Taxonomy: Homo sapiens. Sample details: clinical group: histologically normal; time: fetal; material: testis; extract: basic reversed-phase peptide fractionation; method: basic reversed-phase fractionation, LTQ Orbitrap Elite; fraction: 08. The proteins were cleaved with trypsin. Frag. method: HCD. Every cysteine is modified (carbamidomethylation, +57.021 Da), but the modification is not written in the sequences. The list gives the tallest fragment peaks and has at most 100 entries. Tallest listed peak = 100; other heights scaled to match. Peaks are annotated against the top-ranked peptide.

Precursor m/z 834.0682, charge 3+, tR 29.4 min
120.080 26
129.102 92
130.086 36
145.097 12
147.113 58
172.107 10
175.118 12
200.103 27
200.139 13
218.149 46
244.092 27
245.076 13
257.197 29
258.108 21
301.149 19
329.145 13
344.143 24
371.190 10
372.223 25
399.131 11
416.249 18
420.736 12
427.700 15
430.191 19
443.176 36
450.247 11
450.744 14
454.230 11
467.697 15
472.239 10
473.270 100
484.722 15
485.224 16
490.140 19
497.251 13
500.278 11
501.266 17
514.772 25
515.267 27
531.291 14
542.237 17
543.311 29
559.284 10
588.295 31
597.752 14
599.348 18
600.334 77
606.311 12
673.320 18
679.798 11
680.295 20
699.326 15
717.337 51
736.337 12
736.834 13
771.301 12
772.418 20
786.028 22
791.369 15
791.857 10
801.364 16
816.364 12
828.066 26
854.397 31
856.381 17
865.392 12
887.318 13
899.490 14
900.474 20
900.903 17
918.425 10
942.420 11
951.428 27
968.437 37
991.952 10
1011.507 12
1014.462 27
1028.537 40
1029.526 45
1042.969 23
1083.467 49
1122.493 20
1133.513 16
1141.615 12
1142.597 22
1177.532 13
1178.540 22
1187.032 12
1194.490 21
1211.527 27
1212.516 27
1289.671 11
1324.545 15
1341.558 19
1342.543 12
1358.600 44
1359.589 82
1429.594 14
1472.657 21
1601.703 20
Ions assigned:
ion	m/z
y1	147.113
y2	218.149
y4	416.249
y5	473.270
y6	588.295
y7	717.337
y8	854.397
y8(2+)	427.700
y9	968.437
y9(2+)	484.722
y10	1083.467
y10(2+)	542.237
y11	1212.516
y12	1359.589
y12(2+)	680.295
y13	1472.657
y13(2+)	736.834
y14	1601.703
y14(2+)	801.364
y15(2+)	865.392
y16(2+)	900.903
y17(2+)	951.428
y20(2+)	1122.493
y21(3+)	791.369
b2	257.197
b2(2+)	129.102
b3	372.223
b4	500.278
b5	599.348
b8	899.490
b8(2+)	450.247
b9	1028.537
b9(2+)	514.772
b10	1141.615
b17(2+)	1014.462
b18(2+)	1042.969
b21(2+)	1177.532
y1-17	130.086
y2-18	200.139
y7-18	699.326
y11-18	1194.490
y11-18(2+)	597.752
y12-18	1341.558
y12-17	1342.543
y15-18(2+)	856.381
y17-18(2+)	942.420
y18-18(2+)	991.952
b9-17	1011.507
b20-17(2+)	1133.513
parent-18(3+)	828.066
internal-AQ-28	172.107
internal-AQ	200.103
internal-DQ	244.092
internal-Q[+0.9840]D	245.076
internal-QE	258.108
internal-TAQ	301.149
internal-AQE	329.145
internal-QEI	371.190
internal-TAQE	430.191
immonium F	120.080
y9(2+)+i	485.224
Candidate peptides: {"KKDQVTAQEIFQ[+0.9840]DNHEDGPTAK": "high, 90%", "KKDQVTAQ[+0.9840]EIFQDNHEDGPTAK": "very low, 10%"}
The site of the modification is ambiguous.
Calculated mass: 2499.1878 Da | Protein's organism: Homo sapiens